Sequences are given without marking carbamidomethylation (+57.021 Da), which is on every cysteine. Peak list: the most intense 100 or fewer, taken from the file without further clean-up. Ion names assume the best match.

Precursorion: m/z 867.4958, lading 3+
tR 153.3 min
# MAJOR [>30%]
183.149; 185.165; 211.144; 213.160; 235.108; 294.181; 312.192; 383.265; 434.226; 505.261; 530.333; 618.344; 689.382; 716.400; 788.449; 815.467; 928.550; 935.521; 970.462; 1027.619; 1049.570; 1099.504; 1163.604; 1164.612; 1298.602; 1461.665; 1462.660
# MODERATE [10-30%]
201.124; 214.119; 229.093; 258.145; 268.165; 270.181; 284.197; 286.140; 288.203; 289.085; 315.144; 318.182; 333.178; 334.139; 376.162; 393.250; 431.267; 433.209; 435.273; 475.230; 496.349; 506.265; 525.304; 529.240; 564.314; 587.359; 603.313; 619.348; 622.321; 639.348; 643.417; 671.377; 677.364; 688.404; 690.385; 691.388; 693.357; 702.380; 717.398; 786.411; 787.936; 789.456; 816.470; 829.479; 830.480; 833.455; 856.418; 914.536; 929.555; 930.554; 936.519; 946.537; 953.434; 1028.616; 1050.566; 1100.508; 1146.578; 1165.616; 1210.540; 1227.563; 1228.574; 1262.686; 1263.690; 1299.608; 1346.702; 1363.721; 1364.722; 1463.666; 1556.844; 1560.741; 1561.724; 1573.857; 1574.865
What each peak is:
int. PL-CO 183.149
a2 185.165
int. TV 201.124
int. PL 211.144
b2 213.160
int. VN 214.119
int. NN 229.093
y2-H2O 258.145
int. VIG 270.181
int. IGL 284.197
int. GEV 286.140
int. PLT-H2O 294.181
int. PLT 312.192
int. GLF 318.182
y3 333.178
int. FGE 334.139
int. NNF 376.162
b4 383.265
int. IGLF 431.267
int. FGEV 433.209
y4 434.226
int. VNNF 475.230
b5 496.349
y5 505.261
y5 13C 506.265
int. PLTVN 525.304
y6 618.344
y6 13C 619.348
int. PLTVNN 639.348
b6 643.417
y7-H2O 671.377
y7 689.382
y7 13C 690.385
y7 13C2 691.388
y8 788.449
y8 13C 789.456
b8 829.479
b8 13C 830.480
b9 928.550
b9 13C 929.555
b9 13C2 930.554
y9 935.521
y9 13C 936.519
b10 1027.619
b10 13C 1028.616
y10 1049.570
y10 13C 1050.566
y11-NH3 1146.578
y11 1163.604
y11 13C 1164.612
y11 13C2 1165.616
y13-NH3 1346.702
y13 1363.721
y13 13C 1364.722
y15-NH3 1556.844
y15 1573.857
y15 13C 1574.865
Peptide: IVIGLFGEVVPLTVNNFVALATGEK (99%)
PTMs: none
Elemental formula: C122H198N28O34
Cleavages seen: 17 of 24
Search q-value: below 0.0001
Protein match: Peptidyl-prolyl cis-trans isomerase (ppic, A0A8P4GAT6)
Residues: 50-74
Order not fixed by the main ion series: I1-V2, I3-G4, G7-E8, P11-L12, T13-V14, G23-K25

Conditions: The origin of the sample is Dicentrarchus labrax. The sample: material: liver; time: 85 days of feeding. The sample was digested using trypsin. MS instrument: Q Exactive.